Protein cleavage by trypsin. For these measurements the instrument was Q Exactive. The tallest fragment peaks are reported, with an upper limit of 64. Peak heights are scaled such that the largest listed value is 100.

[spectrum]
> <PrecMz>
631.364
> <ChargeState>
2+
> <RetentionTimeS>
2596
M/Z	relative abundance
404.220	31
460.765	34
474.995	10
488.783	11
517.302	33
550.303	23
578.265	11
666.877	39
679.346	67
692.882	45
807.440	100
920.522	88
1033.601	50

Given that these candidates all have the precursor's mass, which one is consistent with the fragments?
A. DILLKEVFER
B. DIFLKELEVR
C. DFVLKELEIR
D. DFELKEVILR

Best fit: A
b and y ions matched in the spectrum: 8 for A, 2 for B, 0 for C and 0 for D.

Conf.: 0.99
Ions assigned:
* 550.303 = y4
* 679.346 = y5 +E
* 807.440 = y6 +K
* 404.220 = y6^2
* 920.522 = y7 +L
* 460.765 = y7^2
* 1033.601 = y8 +L
* 517.302 = y8^2